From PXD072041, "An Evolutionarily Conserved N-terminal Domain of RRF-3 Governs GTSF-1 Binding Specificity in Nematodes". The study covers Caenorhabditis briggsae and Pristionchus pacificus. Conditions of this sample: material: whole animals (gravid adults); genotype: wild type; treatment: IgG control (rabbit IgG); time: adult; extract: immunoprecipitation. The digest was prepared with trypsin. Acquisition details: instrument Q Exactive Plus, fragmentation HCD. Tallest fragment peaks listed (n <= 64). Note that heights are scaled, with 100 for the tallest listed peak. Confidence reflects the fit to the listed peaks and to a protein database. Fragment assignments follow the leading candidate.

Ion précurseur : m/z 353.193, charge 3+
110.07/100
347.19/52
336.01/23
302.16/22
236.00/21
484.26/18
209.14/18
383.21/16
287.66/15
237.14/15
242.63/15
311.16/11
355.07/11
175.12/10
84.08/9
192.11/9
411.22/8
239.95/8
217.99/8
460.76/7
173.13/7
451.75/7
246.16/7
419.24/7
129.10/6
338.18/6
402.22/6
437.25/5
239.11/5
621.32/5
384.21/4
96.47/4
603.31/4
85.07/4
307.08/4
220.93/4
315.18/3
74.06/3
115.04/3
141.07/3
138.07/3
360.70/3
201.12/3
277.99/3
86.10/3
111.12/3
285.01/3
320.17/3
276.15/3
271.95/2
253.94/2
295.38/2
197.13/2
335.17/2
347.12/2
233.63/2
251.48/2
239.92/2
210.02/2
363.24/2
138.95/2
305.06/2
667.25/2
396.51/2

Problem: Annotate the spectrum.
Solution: y1 = 175.12; y2 = 246.16; y3 = 383.21; y3²⁺ = 192.11; y4 = 484.26; y4²⁺ = 242.63; y5 = 621.32; y5²⁺ = 311.16; y6²⁺ = 360.70; y7²⁺ = 411.22; y8²⁺ = 460.76; b2 = 237.14; b3 = 338.18; b4 = 437.25; b5²⁺ = 287.66; y4-H2O²⁺ = 233.63; y5-H2O = 603.31; y5-H2O²⁺ = 302.16; y7-H2O²⁺ = 402.22; y8-H2O²⁺ = 451.75; b3-H2O = 320.17; b4-H2O = 419.24; a2 = 209.14; precursor-H2O³⁺ = 347.19; VT-CO internal = 173.13; VT internal = 201.12; HT internal = 239.11; imm. T = 74.06; imm. H = 110.07

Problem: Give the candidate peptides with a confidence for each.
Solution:
1. HVTVHTHAR | 99%

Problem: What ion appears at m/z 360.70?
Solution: Ion y6²⁺ is the peak at m/z 360.70: the last 6 residues (VHTHAR), charge 2+.

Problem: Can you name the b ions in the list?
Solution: b2, b3, b4 and b5.

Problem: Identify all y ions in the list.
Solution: y1, y2, y3, y4, y5, y6, y7 and y8.